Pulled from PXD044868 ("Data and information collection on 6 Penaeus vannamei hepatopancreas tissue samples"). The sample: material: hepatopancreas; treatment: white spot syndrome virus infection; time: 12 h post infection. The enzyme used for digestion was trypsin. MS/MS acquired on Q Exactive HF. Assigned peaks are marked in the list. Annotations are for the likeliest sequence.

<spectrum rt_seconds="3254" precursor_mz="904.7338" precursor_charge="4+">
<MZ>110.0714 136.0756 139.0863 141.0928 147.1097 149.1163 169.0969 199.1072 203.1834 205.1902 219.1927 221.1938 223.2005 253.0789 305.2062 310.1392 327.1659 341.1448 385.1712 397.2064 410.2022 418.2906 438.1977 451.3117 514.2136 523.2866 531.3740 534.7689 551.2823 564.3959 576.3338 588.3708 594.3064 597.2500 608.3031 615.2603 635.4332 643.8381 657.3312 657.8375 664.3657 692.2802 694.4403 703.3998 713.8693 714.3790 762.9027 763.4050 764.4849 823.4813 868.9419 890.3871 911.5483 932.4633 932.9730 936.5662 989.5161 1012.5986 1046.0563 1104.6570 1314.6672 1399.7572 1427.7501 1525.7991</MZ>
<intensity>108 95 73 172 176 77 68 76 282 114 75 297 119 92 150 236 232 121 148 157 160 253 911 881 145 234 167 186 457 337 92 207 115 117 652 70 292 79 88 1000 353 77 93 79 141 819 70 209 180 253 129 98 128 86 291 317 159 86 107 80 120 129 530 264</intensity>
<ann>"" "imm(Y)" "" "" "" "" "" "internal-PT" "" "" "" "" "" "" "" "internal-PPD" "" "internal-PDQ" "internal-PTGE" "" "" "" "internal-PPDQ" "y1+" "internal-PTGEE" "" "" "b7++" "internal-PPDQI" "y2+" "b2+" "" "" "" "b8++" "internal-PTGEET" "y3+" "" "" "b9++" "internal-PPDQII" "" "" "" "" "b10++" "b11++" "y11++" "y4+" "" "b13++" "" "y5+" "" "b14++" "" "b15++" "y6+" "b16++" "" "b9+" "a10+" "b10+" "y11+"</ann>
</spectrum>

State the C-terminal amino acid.
That is lysine (K).

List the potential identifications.
[+304.2054]-RDTGNYGFVLPPDQIIPTGEETFEALK[+304.2054]
Certainty: 0.99

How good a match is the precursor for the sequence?
The mass error is -0.6 ppm, as the calculated m/z is 904.7343.